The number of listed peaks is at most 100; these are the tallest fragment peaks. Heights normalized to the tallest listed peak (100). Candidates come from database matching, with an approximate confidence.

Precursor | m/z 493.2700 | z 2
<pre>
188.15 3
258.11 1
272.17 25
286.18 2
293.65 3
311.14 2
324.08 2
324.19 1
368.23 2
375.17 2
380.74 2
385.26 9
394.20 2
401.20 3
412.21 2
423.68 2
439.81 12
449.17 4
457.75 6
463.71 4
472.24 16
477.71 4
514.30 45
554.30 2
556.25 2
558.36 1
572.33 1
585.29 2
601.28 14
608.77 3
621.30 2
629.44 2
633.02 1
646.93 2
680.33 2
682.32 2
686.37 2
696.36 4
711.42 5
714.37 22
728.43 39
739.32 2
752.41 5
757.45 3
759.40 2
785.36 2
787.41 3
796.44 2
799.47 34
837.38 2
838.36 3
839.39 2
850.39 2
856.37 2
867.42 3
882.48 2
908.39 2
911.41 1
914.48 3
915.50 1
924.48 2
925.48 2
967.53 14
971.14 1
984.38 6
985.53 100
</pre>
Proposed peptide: ADAK(hib)EIPR (confidence 90%)
Mods: hydroxyisobutyrylation on K4
Bond coverage: 6 of 7
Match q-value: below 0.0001
Protein: Rho-associated protein kinase 2 (Rock2, P70336)
Taxon: Mus musculus
Residues whose order the peaks leave open: P7-R8
Annotated peaks:
272.17: y(2)
385.26: y(3)
514.30: y(4)
728.43: y(5)
799.47: y(6)
457.75: y(7)^2
258.11: b(3)
472.24: b(4)
601.28: b(5)
714.37: b(6)
368.23: y(3)-17
696.36: b(6)-18
985.53: prec
286.18: internal-AK(hib)
401.20: internal-DAK(hib)

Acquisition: The analysed material came from Mus musculus. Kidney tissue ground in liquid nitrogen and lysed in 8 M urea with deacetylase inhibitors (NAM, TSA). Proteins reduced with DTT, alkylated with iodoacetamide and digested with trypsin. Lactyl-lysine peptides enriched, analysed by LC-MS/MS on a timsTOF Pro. Protease for the digest: trypsin. Data were collected on timsTOF Pro. Fragment peaks have been charge-reduced to 1+ wherever their charge could be determined.